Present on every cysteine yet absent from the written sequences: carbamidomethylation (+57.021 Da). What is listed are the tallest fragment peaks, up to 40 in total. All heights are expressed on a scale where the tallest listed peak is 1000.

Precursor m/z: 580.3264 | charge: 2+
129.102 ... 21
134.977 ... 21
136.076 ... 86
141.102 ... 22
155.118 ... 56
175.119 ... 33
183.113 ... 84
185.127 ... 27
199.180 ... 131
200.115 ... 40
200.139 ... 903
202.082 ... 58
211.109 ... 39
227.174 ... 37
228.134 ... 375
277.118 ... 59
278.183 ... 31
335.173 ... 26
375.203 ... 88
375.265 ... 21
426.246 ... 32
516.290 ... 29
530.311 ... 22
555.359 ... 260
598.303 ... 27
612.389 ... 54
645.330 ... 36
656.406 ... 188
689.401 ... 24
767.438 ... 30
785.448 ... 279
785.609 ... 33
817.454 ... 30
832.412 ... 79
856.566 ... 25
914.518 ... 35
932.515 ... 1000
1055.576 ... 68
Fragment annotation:
- y1, 175.119
- a2, 200.139
- b2-NH3, 211.109
- b2, 228.134
- FE internal, 277.118
- y5(2+), 278.183
- b3, 375.203
- y5, 555.359
- y6, 656.406
- y7-H2O, 767.438
- y7, 785.448
- y8, 932.515
Proposed peptides:
* NIFETPIVAR (0.99)
Formula: C53H86N14O15 | Monoisotopic mass: 1158.6397 Da | Precursor mass error: -1.3 ppm | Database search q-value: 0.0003 | Order taken from the database: N1-I2, P6-A9

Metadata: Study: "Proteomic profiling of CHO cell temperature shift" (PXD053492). Biological source: Cricetulus griseus. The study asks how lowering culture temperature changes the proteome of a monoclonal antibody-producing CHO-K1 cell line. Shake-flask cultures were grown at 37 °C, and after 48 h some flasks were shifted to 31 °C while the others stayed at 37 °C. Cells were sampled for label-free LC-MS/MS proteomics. The sample: strain: CHO-K1 (monoclonal antibody producing); material: cells; medium: SFM-II; treatment: temperature shift to 31 °C. Proteins were cut into peptides with trypsin. These are HCD spectra acquired on Orbitrap Eclipse.